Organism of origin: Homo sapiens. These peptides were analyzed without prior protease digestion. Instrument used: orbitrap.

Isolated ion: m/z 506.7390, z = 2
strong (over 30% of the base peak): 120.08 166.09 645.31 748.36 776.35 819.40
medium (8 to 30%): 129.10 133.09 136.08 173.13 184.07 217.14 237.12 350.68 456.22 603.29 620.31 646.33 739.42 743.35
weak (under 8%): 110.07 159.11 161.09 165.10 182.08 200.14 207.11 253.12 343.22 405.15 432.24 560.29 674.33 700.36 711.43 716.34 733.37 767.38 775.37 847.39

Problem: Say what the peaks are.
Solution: 120.08 [immonium F]; 166.09 [y1]; 237.12 [y2]; 456.22 [y8++]; 645.31 [b6]; 748.36 [a7]; 776.35 [b7]; 819.40 [a8]; 847.39 [b8]

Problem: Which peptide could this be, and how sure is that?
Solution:
- TQRMAGMAF, probability 0.99

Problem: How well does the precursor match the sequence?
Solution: The m/z should be 506.7388 in theory, so the error is +0.4 ppm.

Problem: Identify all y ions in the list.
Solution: y1, y2 and y8.

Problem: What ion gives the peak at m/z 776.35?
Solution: m/z 776.35 is b7: the first 7 residues (TQRMAGM), charge 1+.